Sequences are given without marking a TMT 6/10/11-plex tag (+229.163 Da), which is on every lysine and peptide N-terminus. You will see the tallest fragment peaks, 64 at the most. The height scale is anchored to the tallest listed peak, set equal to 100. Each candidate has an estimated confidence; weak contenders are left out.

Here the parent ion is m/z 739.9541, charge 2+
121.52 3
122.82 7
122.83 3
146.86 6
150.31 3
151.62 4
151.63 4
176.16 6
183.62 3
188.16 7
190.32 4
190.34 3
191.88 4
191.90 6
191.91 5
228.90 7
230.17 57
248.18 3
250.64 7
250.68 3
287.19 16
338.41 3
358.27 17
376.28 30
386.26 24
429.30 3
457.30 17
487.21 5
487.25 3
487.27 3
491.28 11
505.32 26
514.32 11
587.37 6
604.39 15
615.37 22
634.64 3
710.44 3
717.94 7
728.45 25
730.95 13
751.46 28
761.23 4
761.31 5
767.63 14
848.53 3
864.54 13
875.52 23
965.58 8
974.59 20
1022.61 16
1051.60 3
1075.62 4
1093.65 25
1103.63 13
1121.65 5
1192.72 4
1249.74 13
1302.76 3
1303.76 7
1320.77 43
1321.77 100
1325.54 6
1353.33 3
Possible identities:
- GVAGTIFVEK (near certain, 99%)
Formula: C63[13C]8H117N13[15N]2O18 | Precursor error: +1.8 ppm | Explained intensity: 57% | Stretches of unproven order: none
Assignments: 230.17 [tag ion], 287.19 [b1], 358.27 [a2], 376.28 [y1], 386.26 [b2], 429.30 [a3], 457.30 [b3], 505.32 [y2], 514.32 [b4], 587.37 [a5], 604.39 [y3], 615.37 [b5], 710.44 [b6-H2O], 728.45 [b6], 730.95 [precursor-H2O++], 751.46 [y4], 864.54 [y5], 875.52 [b7], 965.58 [y6], 974.59 [b8], 1022.61 [y7], 1093.65 [y8], 1103.63 [b9], 1192.72 [y9]

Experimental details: The biological material was derived from Lacticaseibacillus rhamnosus. The sample: strain: BS-Pro-8 (KCTC 15876BP); material: bacterial vesicles (extracellular vesicles and cell-derived vesicles, pooled); method: TMT 6-plex, nano-LC C18, Orbitrap Exploris 480; tmt channels: extracellular vesicles and cell-derived vesicles. The protease used was trypsin. Fragmentation method: HCD.